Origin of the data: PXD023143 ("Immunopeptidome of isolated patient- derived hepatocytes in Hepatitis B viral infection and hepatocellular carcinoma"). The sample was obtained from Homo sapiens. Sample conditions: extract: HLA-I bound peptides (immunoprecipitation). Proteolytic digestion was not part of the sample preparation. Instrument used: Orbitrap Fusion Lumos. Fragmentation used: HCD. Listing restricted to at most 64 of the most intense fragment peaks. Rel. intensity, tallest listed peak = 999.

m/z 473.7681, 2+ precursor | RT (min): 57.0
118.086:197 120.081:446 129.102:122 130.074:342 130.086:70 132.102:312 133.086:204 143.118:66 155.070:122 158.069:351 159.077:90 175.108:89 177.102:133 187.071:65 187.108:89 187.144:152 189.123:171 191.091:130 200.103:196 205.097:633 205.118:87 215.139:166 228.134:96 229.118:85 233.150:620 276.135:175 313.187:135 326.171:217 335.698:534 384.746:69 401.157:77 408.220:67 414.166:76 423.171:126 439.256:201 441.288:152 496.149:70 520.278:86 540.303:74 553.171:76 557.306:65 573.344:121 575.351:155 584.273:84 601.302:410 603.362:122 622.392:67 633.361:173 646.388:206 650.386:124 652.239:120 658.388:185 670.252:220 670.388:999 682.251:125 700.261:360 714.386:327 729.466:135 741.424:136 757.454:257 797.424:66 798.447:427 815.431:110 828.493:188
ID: KM[Oxidation]PEVITI
Assignment confidence: 98%
Other possibilities: n/a
Formula: C42H75N9O13S | Theoretical neutral mass: 945.5205 Da | Precursor error: +1.2 ppm | Share of listed intensity explained: 20% | Backbone bonds with an ion: 4 of 7 | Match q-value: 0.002 | Organism: Homo sapiens | Precursor neutral mass: 945.522 Da
Fragment annotation:
mz,ion
132.102,y1
215.139,y2-H2O
233.150,y2
276.135,b2
408.220,b7++
584.273,b5-NH3
601.302,b5
650.386,b6-CH4SO
714.386,b6
797.424,b7-H2O
815.431,b7